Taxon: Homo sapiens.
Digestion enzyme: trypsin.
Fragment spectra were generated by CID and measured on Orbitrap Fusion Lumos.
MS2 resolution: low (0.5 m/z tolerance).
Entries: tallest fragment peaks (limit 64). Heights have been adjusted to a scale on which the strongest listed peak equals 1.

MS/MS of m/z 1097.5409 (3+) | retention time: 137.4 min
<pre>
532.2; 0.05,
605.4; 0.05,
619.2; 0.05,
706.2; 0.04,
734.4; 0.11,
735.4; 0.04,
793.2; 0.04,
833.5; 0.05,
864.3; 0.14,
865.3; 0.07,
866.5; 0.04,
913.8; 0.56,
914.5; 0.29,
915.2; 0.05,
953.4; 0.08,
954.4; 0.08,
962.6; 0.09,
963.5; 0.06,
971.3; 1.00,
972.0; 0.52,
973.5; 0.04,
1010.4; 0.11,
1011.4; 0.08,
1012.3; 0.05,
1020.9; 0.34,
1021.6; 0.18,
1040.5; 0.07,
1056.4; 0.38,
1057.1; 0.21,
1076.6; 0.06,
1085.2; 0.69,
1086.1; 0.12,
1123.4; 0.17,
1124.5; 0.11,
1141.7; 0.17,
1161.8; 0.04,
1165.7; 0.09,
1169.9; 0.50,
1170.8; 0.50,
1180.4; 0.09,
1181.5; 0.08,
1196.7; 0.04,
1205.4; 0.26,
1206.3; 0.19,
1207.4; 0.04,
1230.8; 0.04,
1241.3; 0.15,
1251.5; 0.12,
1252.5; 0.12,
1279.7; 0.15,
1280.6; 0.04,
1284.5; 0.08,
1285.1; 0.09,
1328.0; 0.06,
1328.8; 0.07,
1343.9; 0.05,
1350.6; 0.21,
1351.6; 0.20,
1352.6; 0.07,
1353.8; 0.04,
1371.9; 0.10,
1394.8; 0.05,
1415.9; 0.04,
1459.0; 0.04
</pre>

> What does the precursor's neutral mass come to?
3289.601 Da [(m/z − 1.00728) × 3].

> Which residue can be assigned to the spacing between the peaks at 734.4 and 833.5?
Measured gap 99.1 versus residue mass 99.1: a match to valine (V).

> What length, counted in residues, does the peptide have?
29 residues.

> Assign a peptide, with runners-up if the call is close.
[+42.0106]-MDSSSSSSAAGLGAVDPQLQHFIEVETQK[+229.1629]
Probability correct: 0.99

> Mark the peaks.
605.4 → y(3)
734.4 → y(4)
833.5 → y(5)
962.6 → y(6)
913.8 → y(13)²⁺
971.3 → y(14)²⁺
1020.9 → y(15)²⁺
1056.4 → y(16)²⁺
1169.9 → y(19)²⁺
1205.4 → y(20)²⁺
1284.5 → y(22)²⁺
1328.0 → y(23)²⁺
914.5 → y(24)³⁺
953.4 → b(10)
1010.4 → b(11)
1123.4 → b(12)
1180.4 → b(13)
1251.5 → b(14)
1350.6 → b(15)
1343.9 → b(26)²⁺
532.2 → b(5)-H2O
619.2 → b(6)-H2O
706.2 → b(7)-H2O
793.2 → b(8)-H2O
864.3 → b(9)-H2O
735.4 → y(4) isotope
865.3 → b(9)-H2O isotope
963.5 → y(6) isotope
1011.4 → b(11) isotope
1124.5 → b(12) isotope
1181.5 → b(13) isotope
1252.5 → b(14) isotope
1351.6 → b(15) isotope

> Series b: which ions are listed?
b10, b11, b12, b13, b14, b15 and b26.